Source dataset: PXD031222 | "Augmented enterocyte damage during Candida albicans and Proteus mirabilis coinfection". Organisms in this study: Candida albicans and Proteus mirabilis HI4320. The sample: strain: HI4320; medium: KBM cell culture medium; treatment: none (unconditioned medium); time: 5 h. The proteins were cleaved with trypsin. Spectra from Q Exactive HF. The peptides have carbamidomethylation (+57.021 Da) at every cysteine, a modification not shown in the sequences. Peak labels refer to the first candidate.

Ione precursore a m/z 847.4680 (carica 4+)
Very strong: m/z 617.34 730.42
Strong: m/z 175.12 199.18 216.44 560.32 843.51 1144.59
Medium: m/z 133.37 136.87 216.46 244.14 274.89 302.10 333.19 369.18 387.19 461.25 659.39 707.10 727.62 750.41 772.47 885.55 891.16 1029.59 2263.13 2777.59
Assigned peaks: y1 at 175.12 | y3 at 333.19 | y4 at 461.25 | y5 at 560.32 | y6 at 617.34 | y7 at 730.42 | y8 at 843.51 | y10 at 1029.59 | y11 at 1144.59 | b13-H2O^2 at 750.41 | int. DGE at 302.10 | int. LGDT at 387.19
Candidate: ETHFVRPVHTVTLLLGDTLIDGEILGVQSAR
Probability correct: 0.90
Alternative assignments: n/a
Calculated monoisotopic mass: 3385.8358 Da
Matched intensity: 66%
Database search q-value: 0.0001
Observed mass: 3385.843 Da